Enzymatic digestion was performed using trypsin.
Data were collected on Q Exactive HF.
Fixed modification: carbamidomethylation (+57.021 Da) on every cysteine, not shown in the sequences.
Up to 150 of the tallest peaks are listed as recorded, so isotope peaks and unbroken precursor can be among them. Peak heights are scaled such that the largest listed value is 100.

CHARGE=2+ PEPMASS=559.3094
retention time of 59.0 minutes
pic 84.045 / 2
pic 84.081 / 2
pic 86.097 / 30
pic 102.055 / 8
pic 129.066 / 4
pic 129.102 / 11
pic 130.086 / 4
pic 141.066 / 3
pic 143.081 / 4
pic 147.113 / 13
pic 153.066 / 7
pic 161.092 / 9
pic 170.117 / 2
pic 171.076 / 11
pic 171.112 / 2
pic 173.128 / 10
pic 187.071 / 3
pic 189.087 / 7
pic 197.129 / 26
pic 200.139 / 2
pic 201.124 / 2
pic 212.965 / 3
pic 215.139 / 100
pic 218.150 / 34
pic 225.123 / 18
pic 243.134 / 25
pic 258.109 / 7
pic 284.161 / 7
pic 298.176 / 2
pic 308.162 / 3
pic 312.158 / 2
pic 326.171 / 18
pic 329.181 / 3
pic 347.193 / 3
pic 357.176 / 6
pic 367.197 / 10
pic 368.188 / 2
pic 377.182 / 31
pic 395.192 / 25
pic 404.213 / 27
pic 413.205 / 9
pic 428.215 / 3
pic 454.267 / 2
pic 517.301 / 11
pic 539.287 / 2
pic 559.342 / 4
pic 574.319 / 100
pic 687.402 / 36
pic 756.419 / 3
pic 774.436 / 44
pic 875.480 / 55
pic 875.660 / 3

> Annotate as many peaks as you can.
- y1 +K, 147.113
- y2 +A, 218.150
- y3 +E, 347.193
- y4 +G, 404.213
- y5 +L, 517.301
- y6 +G, 574.319
- y7 +L, 687.402
- y8 +S, 774.436
- y9 +T, 875.480
- b2 +EL, 243.134
- y1-H2O, 129.102
- y1-NH3, 130.086
- y2-H2O, 200.139
- y2-NH3, 201.124
- y3-H2O, 329.181
- y8-H2O, 756.419
- b2-H2O, 225.123
- b3-H2O, 326.171
- b4-H2O, 413.205
- a1, 102.055
- a2, 215.139
- internal-TS-CO, 161.092
- internal-TS-H2O, 171.076
- internal-LG, 171.112
- internal-GE, 187.071
- internal-TS, 189.087
- internal-GEA, 258.109
- internal-GLGE, 357.176
- E-H2O immonium, 84.045
- K-NH3 immonium, 84.081
- L/I immonium, 86.097

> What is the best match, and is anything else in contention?
ELTSLGLGEAK
Confidence: 99%

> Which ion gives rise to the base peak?
The peak at m/z 215.139 is the ion a2, which here means the first 2 residues (EL), charge 1+, minus CO.